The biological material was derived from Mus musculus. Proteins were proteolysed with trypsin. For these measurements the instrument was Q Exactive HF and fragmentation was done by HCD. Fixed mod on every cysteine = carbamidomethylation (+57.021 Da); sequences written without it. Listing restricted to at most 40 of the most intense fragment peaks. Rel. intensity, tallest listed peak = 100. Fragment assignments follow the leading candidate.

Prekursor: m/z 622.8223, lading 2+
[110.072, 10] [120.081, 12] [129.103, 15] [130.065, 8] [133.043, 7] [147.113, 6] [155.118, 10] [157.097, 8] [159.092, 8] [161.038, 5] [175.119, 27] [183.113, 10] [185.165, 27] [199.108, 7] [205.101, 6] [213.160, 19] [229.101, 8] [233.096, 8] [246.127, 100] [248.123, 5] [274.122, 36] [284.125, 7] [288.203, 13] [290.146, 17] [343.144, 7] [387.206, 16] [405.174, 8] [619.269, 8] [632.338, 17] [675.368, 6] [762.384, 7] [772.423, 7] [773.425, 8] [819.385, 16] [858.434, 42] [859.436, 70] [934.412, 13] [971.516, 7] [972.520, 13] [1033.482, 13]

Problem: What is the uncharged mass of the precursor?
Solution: Subtract 1.00728 from the m/z and multiply the result by 2: 1243.630 Da.

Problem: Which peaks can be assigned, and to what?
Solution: y1 (175.119) | y2 (288.203) | y6 (632.338) | y8 (858.434) | y9 (971.516) | b2 (274.122) | b3 (387.206) | a1 (133.043) | a2 (246.127) | int. PEG (284.125)

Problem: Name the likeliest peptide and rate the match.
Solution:
1. CLLPEGASELR, probability 99%